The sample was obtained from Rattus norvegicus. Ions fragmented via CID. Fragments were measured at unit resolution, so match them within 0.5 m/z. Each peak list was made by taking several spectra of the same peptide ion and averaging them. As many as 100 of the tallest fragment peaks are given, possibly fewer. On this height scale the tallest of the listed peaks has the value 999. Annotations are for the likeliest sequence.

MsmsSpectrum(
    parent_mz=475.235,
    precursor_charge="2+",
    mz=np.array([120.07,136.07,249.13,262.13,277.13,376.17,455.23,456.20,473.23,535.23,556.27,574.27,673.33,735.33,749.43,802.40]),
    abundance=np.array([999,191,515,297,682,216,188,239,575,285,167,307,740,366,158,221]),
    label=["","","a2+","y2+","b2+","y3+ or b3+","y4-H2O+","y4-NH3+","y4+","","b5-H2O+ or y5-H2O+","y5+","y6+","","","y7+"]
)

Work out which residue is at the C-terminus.
The residue is lysine (K).

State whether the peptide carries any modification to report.
No, none to report.

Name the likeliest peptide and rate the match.
FEVTPNDK
Reliability: confident

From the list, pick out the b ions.
b2.

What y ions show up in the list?
y2, y4, y5, y6 and y7.

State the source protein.
Diacylglycerol kinase beta (Dgkb, P49621), residues 561 to 568.

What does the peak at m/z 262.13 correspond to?
That peak, m/z 262.13, is y2+: the last 2 residues (DK), charge 1+.